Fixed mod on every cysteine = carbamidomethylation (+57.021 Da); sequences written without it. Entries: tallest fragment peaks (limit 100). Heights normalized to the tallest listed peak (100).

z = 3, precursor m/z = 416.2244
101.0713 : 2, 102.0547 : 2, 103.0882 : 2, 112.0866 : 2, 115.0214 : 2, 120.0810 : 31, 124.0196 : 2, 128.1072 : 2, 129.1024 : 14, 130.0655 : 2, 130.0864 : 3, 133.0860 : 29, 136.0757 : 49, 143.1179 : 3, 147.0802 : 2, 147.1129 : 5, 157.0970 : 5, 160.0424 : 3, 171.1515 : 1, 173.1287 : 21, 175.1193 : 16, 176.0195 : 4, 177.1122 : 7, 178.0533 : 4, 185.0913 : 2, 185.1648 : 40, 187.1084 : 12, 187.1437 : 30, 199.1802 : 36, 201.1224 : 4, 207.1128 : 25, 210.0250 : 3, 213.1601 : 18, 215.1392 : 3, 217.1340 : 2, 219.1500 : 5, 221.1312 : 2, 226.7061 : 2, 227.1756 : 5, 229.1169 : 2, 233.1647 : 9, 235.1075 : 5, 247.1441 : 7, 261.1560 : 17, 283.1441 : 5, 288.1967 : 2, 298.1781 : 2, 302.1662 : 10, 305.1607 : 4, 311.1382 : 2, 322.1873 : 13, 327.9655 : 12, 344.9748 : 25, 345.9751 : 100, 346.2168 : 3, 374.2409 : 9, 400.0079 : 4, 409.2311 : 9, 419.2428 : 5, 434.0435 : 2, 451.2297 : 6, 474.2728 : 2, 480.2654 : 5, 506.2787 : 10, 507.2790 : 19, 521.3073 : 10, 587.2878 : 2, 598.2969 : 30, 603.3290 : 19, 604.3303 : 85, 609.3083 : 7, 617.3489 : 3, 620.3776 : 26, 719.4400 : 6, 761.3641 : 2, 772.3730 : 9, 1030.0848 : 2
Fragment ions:
175.1193: y1
409.2311: y3
480.2654: y4
609.3083: y5
305.1607: y5++
772.3730: y6
215.1392: b2
187.1437: a2
102.0547: immonium E
112.0866: immonium R-NH3
120.0810: immonium F
136.0757: immonium Y
Sequence: TLIFYEAPHR (very high)
Mods: none
Molecular formula: C59H87N15O15
Mass error: +0.6 ppm
Explained intensity: 19%
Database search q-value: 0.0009
Measured neutral mass: 1245.651 Da

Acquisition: Enzymatic digestion was performed using trypsin. Measured on Orbitrap Fusion. Fragments with a clear isotope pattern were recalculated as singly charged ions.